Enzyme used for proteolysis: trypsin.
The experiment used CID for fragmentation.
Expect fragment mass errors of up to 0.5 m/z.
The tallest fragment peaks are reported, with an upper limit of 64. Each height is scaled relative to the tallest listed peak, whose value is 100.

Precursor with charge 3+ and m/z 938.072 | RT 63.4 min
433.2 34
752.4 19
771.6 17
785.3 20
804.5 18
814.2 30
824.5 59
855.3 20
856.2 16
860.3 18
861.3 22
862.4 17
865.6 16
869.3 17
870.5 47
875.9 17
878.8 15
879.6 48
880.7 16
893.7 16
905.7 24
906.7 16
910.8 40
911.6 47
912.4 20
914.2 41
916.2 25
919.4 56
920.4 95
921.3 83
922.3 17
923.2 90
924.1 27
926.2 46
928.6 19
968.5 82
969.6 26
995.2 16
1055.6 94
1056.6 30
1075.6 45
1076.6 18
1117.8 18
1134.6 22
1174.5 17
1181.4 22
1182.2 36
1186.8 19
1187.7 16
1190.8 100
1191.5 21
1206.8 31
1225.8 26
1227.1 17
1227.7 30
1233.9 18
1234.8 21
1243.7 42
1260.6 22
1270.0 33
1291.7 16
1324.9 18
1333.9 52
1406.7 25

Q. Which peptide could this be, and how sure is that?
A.
  GFNLHEDYVSEDYGMSGSDYLSAQK	99%

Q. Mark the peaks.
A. 433.2 (y4), 752.4 (y14-H2O++), 785.3 (b13++), 814.2 (b14++), 824.5 (y7), 870.5 (y23+++ or b15-H2O++), 879.6 (b15++), 911.6 (y8), 912.4 (y8 isotope), 919.4 (y17++ or y24+++), 923.2 (b16++), 968.5 (y9), 969.6 (y9 isotope), 995.2 (b18++), 1055.6 (y10), 1056.6 (y10 isotope), 1075.6 (b9), 1076.6 (b9 isotope), 1190.8 (b21++), 1243.7 (y12), 1260.6 (b23-H2O++), 1270.0 (b23++), 1291.7 (b11), 1324.9 (b24-H2O++), 1333.9 (b24++), 1406.7 (b12 or y13)

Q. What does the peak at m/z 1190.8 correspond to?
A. That's b21++ at m/z 1190.8, in other words the first 21 residues (GFNLHEDYVSEDYGMSGSDYL), charge 2+.

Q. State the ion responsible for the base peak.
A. The ion b21++ accounts for m/z 1190.8: the first 21 residues (GFNLHEDYVSEDYGMSGSDYL), charge 2+.

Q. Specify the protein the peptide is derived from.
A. Ca-activated chloride channel family protein (SAMN02745229_03890, A0A1M6FCX1, Butyrivibrio fibrisolvens), residues 348 to 372.

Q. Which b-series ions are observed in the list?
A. b9, b11, b13, b14, b15, b16, b18, b21, b23 and b24.